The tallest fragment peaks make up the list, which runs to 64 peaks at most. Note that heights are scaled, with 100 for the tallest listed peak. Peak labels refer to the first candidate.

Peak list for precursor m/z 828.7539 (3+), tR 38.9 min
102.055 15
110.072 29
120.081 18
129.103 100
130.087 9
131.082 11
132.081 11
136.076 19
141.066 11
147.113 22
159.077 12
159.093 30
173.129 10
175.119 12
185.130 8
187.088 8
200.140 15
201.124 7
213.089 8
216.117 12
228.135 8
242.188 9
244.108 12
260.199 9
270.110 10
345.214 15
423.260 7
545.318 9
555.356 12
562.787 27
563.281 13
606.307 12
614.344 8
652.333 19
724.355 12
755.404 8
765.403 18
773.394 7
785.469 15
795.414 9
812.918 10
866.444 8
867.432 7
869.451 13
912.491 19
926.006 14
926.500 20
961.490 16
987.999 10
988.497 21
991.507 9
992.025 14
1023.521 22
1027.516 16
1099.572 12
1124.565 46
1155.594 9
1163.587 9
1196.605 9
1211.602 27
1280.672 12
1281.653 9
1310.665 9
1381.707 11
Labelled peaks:
147.113  y1+ +K
260.199  y2+ +L
423.260  y3+ +Y
652.333  y5+ +ND
765.403  y6+ +I
912.491  y7+ +F
1027.516  y8+ +D
1124.565  y9+ +P
562.787  y9++
1211.602  y10+ +S
606.307  y10++
1381.707  y12+ +GL
755.404  y13++ +K
812.918  y14++ +D
869.451  y15++ +I
926.006  y16++ +I
991.507  y17++ +M
1163.587  y20++ +ENT
159.077  b2+ +GT
129.103  y1-H2O+
130.087  y1-NH3+
242.188  y2-H2O+
141.066  b2-H2O+
270.110  b3-H2O+
131.082  a2+
173.129  int LS-CO
200.140  int IN-CO
201.124  int LS
213.089  int PD
228.135  int IN
102.055  imm E
120.081  imm F
136.076  imm Y
926.500  y16++ isotope
Call: GTENTMIIDKGLSPDFINDYLK (confidence 99%)
Modifications: none
Molecular formula: C110H174N26O37S
Error: +5.8 ppm
Bonds covered: 16 of 21
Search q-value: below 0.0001
Neutral mass: 2483.240 Da
Order not shown by the fragments: G1-T2, E3-T5, G11-L12, N18-D19

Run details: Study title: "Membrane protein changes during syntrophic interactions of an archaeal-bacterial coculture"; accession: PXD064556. The study covers Nitratidesulfovibrio vulgaris str. Hildenborough and Methanococcus maripaludis S2. Conditions of this sample: treatment: monoculture; material: whole cells; medium: CCMA medium, anaerobic, 37 °C; time: stationary phase. The enzyme used for digestion was trypsin. Fragmentation by HCD; spectra measured on Orbitrap Exploris 480.